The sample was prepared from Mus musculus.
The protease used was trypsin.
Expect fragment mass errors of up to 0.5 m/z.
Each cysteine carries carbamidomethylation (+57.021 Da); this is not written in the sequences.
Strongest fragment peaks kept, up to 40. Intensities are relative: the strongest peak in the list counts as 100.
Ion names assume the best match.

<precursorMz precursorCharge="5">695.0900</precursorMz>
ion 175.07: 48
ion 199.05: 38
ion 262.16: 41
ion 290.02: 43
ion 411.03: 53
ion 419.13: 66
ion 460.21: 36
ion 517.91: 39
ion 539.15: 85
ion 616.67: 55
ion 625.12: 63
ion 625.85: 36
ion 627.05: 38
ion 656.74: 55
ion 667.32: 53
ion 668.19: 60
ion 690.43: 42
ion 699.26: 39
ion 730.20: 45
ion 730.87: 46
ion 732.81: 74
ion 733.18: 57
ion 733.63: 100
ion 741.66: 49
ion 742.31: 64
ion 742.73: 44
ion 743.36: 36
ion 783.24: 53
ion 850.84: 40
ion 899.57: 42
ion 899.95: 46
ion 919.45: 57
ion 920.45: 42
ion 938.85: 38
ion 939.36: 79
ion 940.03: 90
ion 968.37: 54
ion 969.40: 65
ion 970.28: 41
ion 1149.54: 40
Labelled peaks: 175.07: y(1) +R, 539.15: y(4) +GCF, 667.32: y(5) +K, 968.37: y(8) +ADD, 939.36: y(15)++, 668.19: b(5), 919.45: b(7) +HN, 460.21: b(7)++, 920.45: b(7) isotope
Suggested sequence: YRSTCHNQNSM[+15.9949]SICEEFSQQADDKGCFR
Certainty: strong
Elemental formula: C139H211N45O52S4
Share of listed intensity explained: 25%
Bonds covered: 7 of 27
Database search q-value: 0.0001
Source protein: Pregnancy zone protein (Pzp, Q61838)
Protein positions: 273-300
Species: Mus musculus
Observed mass: 3470.414 Da
Order taken from the database: Y1-C5, H6-N7, Q8-I13, C14-Q20, A21-D23, G25-F27